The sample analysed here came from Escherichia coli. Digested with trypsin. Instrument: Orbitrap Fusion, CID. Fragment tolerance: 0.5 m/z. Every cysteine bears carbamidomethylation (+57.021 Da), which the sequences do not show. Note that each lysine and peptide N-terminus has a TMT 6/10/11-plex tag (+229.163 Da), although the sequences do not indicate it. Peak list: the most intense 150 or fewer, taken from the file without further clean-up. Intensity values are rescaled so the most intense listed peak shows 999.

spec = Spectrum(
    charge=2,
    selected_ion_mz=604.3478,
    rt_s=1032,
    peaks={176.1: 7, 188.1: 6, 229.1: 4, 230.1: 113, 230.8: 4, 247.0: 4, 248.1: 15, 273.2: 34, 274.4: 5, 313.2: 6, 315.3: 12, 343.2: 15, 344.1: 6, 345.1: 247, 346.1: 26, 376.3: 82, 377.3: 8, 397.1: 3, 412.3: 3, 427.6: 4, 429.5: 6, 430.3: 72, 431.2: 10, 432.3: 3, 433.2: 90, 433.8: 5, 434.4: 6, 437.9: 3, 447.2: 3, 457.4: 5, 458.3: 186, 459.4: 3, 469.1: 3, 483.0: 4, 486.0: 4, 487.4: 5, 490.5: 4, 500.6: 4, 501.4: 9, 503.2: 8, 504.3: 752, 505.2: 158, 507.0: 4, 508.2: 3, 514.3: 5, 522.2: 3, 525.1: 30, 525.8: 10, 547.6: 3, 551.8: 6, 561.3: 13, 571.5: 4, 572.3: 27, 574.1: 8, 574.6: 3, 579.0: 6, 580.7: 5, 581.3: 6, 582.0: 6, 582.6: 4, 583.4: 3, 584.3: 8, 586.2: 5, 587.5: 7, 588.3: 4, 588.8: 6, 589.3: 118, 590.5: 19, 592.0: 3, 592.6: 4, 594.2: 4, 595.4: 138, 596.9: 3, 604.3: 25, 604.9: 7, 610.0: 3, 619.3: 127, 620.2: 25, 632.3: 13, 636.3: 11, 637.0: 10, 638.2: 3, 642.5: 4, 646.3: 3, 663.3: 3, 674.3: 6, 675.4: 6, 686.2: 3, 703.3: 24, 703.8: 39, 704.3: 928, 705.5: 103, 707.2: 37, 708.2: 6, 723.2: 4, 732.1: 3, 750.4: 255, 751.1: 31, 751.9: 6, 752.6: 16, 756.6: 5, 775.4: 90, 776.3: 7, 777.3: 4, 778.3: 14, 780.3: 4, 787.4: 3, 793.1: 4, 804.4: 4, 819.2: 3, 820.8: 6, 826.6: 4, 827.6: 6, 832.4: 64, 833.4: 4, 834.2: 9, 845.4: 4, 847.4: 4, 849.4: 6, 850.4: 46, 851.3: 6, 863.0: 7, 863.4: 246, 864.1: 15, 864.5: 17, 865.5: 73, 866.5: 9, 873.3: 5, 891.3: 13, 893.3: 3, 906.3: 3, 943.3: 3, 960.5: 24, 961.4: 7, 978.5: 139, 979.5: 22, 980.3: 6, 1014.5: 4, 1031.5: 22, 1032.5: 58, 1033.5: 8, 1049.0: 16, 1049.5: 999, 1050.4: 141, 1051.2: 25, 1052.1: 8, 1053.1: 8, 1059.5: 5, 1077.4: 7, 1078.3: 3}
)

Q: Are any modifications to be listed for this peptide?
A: No, none.

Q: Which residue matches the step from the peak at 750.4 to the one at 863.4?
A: The spacing comes out at 113.0. That corresponds to leucine or isoleucine (L/I), residue mass 113.1.

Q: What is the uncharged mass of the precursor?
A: The neutral mass is 1206.681 Da, from (m/z − 1.00728) × 2.

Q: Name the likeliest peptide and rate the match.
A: DIMDAGK
Probability: 99%

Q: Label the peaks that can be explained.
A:
b1	345.1
y1	376.3
y1 M+1	377.3
a2	430.3
y2	433.2
b2	458.3
b2 M+1	459.4
y3	504.3
y3 M+1	505.2
b3-NH3	572.3
b3	589.3
b3 M+1	590.5
prec-H2O++	595.4
y4	619.3
y4 M+1	620.2
b4	704.3
y5	750.4
b5	775.4
b5 M+1	776.3
b6	832.4
b6 M+1	833.4
y6	863.4